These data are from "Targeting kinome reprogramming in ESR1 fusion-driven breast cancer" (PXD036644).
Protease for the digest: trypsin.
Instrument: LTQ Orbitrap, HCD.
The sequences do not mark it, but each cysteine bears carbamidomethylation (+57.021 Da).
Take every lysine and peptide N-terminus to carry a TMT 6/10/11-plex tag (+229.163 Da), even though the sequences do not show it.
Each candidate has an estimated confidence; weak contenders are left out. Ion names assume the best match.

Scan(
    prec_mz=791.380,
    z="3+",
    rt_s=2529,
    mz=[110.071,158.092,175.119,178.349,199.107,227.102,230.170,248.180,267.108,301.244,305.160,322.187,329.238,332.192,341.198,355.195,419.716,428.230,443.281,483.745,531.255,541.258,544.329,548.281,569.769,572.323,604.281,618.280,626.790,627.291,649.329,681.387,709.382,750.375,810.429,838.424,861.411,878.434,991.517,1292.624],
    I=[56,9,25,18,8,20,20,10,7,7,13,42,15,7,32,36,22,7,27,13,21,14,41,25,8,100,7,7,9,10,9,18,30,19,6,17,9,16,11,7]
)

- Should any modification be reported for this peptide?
  The answer is no.

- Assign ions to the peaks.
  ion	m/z
b3	572.323
immonium H	110.071
y2	322.187
a3	544.329
b4^2	355.195
b4	709.382
b2	443.281
y4	548.281
y1	175.119
b5^2	419.716
y4-NH3	531.255
tag ion	230.170
int(PE)	227.102
y6	750.375
a4	681.387
b5	838.424
y7	878.434
b1	329.238
b7^2	541.258
b6^2	483.745
y2-NH3	305.160
y8	991.517
b9^2 13C	627.291
y1-NH3	158.092
y7-NH3	861.411
y5	649.329
b9^2	626.790
b8^2	569.769
int(TP)	199.107
a1	301.244
int(EH)	267.108
b9-NH3^2	618.280
a5	810.429

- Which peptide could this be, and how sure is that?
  {"VNEHEQDGNELQTTPEFR": 0.99}